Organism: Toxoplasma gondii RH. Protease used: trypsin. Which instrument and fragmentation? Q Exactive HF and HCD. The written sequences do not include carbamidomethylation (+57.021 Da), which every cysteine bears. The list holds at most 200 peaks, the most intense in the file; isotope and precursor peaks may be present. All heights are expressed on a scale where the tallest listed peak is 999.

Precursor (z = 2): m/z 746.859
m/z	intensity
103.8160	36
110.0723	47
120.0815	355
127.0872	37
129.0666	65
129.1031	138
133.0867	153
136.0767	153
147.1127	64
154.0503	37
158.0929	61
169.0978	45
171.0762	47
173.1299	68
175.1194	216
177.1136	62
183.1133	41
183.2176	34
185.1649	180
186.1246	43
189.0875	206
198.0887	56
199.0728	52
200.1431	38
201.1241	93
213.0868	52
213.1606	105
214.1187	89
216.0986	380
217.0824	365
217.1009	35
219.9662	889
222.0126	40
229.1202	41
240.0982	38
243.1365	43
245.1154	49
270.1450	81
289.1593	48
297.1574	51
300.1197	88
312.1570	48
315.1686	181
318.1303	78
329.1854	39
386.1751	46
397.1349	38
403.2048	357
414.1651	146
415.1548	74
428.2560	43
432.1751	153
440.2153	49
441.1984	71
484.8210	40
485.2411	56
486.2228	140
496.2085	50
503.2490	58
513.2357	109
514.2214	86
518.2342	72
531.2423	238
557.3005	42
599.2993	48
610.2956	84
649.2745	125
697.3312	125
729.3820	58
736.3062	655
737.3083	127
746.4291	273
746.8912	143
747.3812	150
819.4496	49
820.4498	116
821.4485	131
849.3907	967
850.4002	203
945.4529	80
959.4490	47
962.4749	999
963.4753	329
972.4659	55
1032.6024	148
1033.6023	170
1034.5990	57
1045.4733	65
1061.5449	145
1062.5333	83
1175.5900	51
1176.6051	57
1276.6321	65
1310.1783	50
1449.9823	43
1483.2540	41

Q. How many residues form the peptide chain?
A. 13 residues.

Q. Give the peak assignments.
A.
175.1194	y1
289.1593	y2
403.2048	y3
518.2342	y4
649.2745	y5
736.3062	y6
849.3907	y7
962.4749	y8
1061.5449	y9
1175.5900	y10
1276.6321	y11
217.0824	b2
318.1303	b3
432.1751	b4
531.2423	b5
158.0929	y1-NH3
386.1751	y3-NH3
945.4529	y8-NH3
199.0728	b2-H2O
300.1197	b3-H2O
414.1651	b4-H2O
513.2357	b5-H2O
189.0875	a2
503.2490	a5
173.1299	int. LS-CO
183.1133	int. LS-H2O
185.1649	int. VI-CO
186.1246	int. NV-CO
198.0887	int. TN-H2O
201.1241	int. LS
213.1606	int. VI
214.1187	int. NV
216.0986	int. TN
297.1574	int. TNV-H2O
315.1686	int. TNV
217.1009	int. TN isotope
737.3083	y6 isotope
850.4002	y7 isotope
963.4753	y8 isotope

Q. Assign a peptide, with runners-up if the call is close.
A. SETNVILSMDNNR
ID confidence: almost certain
Other contenders: n/a

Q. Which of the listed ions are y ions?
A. y1, y2, y3, y4, y5, y6, y7, y8, y9, y10 and y11.

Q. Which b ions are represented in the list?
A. b2, b3, b4 and b5.

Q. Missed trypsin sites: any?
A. Count: 0.

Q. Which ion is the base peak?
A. That's y8 at m/z 962.4749, in other words the last 8 residues (ILSMDNNR), charge 1+.